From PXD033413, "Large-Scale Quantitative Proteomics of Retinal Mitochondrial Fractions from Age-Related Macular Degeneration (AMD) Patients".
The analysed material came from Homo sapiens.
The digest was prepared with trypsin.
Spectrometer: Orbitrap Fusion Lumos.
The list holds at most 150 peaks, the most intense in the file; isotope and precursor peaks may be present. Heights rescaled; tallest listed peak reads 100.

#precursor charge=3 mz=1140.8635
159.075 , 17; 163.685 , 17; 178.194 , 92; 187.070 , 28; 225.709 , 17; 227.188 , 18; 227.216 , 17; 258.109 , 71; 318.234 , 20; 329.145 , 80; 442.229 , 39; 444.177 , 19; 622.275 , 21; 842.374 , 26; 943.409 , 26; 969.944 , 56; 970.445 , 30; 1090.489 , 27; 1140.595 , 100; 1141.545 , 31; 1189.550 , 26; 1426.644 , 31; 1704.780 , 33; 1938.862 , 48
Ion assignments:
- b4, 329.15
- b3, 258.11
- y16++, 969.94
- y16, 1938.86
- b5, 442.23
- y14, 1704.78
- y16++ iso1, 970.45
- b2, 187.07
- y9, 1090.49
- y7, 842.37
- y10, 1189.55
- y8, 943.41
- internal-PHC[Carbamidomethyl]NL, 622.28
- a2, 159.08
ID: DAAALQAGNGEEEILPHC[Carbamidomethyl]NLQVFTYTC[Carbamidomethyl]DVGK 90%
Share of listed intensity explained: 59%; Cleavages seen: 10 of 30; Precursor neutral mass: 3419.569 Da; Termini: one end was not made by the enzyme